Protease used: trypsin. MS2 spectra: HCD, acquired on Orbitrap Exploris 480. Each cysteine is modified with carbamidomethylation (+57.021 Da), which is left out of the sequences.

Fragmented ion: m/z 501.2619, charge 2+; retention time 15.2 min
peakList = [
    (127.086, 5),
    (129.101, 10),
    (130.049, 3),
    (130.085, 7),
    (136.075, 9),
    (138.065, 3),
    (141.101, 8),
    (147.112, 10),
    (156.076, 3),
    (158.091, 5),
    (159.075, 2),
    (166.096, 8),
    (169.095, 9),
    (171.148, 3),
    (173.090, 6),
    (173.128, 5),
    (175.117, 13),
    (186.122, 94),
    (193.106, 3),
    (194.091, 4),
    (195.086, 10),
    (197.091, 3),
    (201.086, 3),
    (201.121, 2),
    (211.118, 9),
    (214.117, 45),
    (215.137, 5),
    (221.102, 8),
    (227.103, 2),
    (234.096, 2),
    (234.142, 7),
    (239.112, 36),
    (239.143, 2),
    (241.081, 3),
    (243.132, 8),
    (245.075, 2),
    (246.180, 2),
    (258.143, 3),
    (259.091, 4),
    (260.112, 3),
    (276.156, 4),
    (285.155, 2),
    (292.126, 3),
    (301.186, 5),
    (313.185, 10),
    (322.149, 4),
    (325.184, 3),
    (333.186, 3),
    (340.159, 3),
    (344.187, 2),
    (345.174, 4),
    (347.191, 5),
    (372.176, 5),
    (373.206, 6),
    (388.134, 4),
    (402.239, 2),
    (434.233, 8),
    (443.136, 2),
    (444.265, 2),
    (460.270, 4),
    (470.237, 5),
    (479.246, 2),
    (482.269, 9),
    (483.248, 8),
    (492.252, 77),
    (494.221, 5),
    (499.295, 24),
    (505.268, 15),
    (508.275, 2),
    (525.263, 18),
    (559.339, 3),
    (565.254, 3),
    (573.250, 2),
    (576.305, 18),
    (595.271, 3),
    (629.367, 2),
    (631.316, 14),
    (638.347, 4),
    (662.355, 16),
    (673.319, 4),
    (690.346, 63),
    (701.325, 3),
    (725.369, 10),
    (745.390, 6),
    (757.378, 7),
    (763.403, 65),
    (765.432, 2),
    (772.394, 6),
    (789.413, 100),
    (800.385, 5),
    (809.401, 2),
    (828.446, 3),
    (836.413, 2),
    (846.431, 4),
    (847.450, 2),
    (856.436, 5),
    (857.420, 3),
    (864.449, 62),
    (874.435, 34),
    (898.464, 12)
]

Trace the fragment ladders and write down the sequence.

From precursor m/z 501.2619 and charge 2+, the neutral mass comes to 1000.509 Da.

Starting from water plus a proton (19.018), the y series reads from the C-terminus:
y1 175.117: +156.099 = R
y 402.239: +227.122 = a gap, perhaps A + R, or L/I + N, or Q + V
y 499.295: +97.056 = P
y 662.355: +163.060 = Y
y 763.403: +101.048 = T
y 864.449: +101.046 = T
From the last y ion to the intact peptide (MH+): 137.07 = H

Start at 1.007 (a proton) and follow the b series from the N-terminus:
b2 239.112: +238.105 = a gap, perhaps H + T
b3 340.159: +101.047 = T

That gives HTTYP{227.122}R; these steps do not settle the rest.

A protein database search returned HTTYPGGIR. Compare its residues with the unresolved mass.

- GGI: calculated 227.127, observed 227.122
Calculated mass 1000.509 Da; observed 1000.509 Da.

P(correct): 99%
Matched peaks: 175.12: y1 +R, 402.24: y4 +GGI, 499.30: y5 +P, 662.36: y6 +Y, 763.40: y7 +T, 864.45: y8 +T, 239.11: b2 +HT, 340.16: b3 +T, 158.09: y1-NH3, 482.27: y5-NH3, 745.39: y7-H2O, 846.43: y8-H2O, 221.10: b2-H2O, 322.15: b3-H2O, 211.12: a2, 492.25: prec-H2O^2, 325.18: internal PGGI, 136.08: imm. Y